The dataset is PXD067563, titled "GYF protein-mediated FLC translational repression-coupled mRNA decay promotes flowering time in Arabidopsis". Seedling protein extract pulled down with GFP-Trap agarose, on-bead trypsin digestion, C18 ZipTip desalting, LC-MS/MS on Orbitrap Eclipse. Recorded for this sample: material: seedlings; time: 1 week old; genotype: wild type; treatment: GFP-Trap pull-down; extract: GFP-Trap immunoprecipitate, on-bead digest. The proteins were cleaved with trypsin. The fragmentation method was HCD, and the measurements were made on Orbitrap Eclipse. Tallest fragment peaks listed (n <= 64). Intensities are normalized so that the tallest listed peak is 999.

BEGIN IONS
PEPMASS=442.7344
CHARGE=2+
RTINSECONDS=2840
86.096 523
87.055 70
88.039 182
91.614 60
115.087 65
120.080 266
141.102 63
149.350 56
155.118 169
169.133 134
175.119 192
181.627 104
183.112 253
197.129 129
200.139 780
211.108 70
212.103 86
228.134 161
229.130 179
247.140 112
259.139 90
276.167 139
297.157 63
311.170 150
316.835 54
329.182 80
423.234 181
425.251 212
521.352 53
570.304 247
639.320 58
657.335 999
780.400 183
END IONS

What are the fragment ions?
y1 +R: 175.119
y2 +T: 276.167
y3 +F: 423.234
y4 +F: 570.304
y5 +S: 657.335
b2 +NL: 228.134
y2-17: 259.139
y5-18: 639.320
b2-17: 211.108
b3-18: 297.157
a1: 87.055
a2: 200.139
imm(L/I): 86.096
imm(F): 120.080

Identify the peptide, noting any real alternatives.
{"NLSFFTR": 0.99}

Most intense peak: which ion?
The ion observed at m/z 657.335 is y5. It represents the last 5 residues (SFFTR), charge 1+.

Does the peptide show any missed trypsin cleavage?
It has none.

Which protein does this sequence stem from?
(thale cress) hypothetical protein (AT9943_LOCUS2847, A0A7G2DZ50), residues 102 to 108; it is shared, with other genes numbering 1.